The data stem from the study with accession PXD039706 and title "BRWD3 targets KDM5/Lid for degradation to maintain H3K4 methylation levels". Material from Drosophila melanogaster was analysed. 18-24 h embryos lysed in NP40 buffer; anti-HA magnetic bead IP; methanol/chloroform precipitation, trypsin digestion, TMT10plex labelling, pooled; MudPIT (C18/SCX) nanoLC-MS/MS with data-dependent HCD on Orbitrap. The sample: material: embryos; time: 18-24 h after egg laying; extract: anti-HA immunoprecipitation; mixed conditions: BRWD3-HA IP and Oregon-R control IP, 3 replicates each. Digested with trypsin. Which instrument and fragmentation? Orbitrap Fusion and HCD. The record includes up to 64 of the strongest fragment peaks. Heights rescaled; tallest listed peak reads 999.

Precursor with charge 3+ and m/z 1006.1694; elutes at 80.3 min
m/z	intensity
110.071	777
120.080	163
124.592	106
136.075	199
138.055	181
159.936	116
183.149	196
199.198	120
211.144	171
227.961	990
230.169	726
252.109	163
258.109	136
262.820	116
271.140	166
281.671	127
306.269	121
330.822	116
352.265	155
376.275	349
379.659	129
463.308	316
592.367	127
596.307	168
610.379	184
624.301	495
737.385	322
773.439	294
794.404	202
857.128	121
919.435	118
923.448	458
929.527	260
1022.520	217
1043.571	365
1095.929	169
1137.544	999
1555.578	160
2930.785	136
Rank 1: (tmt)-SFC(cam)IGEVDPIISC(cam)EHNGVYFSK(tmt) 99%
Modifications: a TMT 6/10/11-plex tag on the N-terminus, carbamidomethylation on C3, carbamidomethylation on C13 and a TMT 6/10/11-plex tag on K22
Elemental formula: C129[13C]8H208N30[15N]2O40S2
Explained intensity: 70%
Bonds covered: 12 of 21
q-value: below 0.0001
Protein match: RE01730p (Swim, Q7JWQ7)
Precursor neutral mass: 3015.486 Da
Residues whose order the peaks leave open: S1-C3, P9-H15, G17-V18
Peak identities: 110.07 (H immonium), 120.08 (F immonium), 136.08 (Y immonium), 183.15 (int PI-CO), 211.14 (int PI), 230.17 (tag ion), 252.11 (int HN), 271.14 (int NGV), 376.28 (y1), 463.31 (y2), 592.37 (y3-H2O), 596.31 (a3), 610.38 (y3), 624.30 (b3), 737.39 (b4), 773.44 (y4), 794.40 (b5), 923.45 (b6), 929.53 (y6), 1022.52 (b7), 1043.57 (y7), 1137.54 (b8)